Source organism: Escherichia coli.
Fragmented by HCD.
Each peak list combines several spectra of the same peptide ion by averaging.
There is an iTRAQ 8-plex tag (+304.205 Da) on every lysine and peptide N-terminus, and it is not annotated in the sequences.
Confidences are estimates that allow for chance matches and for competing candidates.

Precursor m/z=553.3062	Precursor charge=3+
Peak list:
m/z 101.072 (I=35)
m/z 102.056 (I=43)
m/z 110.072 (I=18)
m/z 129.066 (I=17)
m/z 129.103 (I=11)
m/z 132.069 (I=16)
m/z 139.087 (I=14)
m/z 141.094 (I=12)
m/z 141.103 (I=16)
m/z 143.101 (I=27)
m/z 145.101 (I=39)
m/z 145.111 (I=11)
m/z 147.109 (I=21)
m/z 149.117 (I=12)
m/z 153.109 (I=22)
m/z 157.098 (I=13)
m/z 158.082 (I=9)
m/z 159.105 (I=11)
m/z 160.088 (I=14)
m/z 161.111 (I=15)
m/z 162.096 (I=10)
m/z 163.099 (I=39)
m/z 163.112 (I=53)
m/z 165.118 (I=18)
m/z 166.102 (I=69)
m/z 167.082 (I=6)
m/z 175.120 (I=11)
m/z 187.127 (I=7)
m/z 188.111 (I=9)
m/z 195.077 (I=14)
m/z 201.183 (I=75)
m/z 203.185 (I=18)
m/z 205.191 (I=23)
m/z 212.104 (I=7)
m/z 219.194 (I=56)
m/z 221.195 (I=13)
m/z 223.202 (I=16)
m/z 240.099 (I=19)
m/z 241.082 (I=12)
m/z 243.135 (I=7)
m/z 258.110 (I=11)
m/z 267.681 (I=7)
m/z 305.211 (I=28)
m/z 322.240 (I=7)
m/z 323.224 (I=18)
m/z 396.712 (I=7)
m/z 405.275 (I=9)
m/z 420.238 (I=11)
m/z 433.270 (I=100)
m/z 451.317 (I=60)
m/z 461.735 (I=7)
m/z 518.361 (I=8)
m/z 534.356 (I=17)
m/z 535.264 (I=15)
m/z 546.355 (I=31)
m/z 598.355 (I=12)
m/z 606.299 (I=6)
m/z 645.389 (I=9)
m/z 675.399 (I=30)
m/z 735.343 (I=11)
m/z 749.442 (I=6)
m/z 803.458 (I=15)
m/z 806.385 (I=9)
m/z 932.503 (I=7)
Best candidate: QLEQEQM[Oxidation]K
Confidence: confident
Modified residues: oxidation on M7
Calculated monoisotopic mass: 1656.8966 Da
Share of listed intensity explained: 30%
Backbone bonds with an ion: 7 of 7
Taxon: Escherichia coli
Order not shown by the fragments: none
Explained peaks: immonium Q (101.072), immonium E (102.056), intact tag (305.211), a1 (405.275), b1 (433.270), y1 (451.317), a2 (518.361), y2-CH4SO (534.356), b2 (546.355), y2 (598.355), b3 (675.399), b4 (803.458), b5 (932.503)